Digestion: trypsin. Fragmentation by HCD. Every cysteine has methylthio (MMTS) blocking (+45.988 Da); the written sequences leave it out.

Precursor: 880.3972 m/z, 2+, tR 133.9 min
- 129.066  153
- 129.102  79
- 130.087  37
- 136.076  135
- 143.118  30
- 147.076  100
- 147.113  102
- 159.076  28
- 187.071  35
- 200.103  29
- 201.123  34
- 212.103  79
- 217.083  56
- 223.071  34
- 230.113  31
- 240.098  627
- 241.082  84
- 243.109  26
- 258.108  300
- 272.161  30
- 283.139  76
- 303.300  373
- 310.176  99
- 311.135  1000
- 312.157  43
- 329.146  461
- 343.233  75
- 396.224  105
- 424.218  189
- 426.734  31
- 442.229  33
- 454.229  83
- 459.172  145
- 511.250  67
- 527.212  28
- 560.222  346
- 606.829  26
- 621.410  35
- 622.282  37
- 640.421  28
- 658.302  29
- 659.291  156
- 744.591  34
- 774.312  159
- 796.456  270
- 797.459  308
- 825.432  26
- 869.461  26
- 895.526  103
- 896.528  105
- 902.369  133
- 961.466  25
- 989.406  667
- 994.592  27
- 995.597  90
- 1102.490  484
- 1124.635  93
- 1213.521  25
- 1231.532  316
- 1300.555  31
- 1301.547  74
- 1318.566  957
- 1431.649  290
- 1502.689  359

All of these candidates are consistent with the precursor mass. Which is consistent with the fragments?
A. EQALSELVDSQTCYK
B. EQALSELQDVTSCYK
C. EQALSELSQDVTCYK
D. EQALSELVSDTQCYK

Candidate C, EQALSELSQDVTCYK. Ion matches (b and y): 14 for A, 13 for B, 17 for C and 13 for D.

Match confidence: 99%
Matched peaks: 311.135 [b3-H2O], 1318.566 [y11], 989.406 [y8], 240.098 [b2-H2O], 1102.490 [y9], 329.146 [b3], 1502.689 [y13], 560.222 [y4], 1231.532 [y10], 258.108 [b2], 1431.649 [y12], 424.218 [b4-H2O], 774.312 [y6], 659.291 [y5], 459.172 [y3], 136.076 [imm. Y], 902.369 [y7], 147.113 [y1], 310.176 [y2], 241.082 [b2-NH3], 129.102 [y1-H2O], 1301.547 [y11-NH3], 511.250 [b5-H2O], 217.083 [SE internal], 130.087 [y1-NH3], 201.123 [LS internal], 442.229 [b4], 1300.555 [y11-H2O], 230.113 [a2], 272.161 [ALS internal], 658.302 [b6], 200.103 [QA internal], 1213.521 [y10-H2O]
Looks chimeric with: ADEDGFEVVPIQDPVK/2 at m/z 879.43, with 187.071 [b2], 343.233 [y3], 796.456 [y7], 895.526 [y8], 994.592 [y9]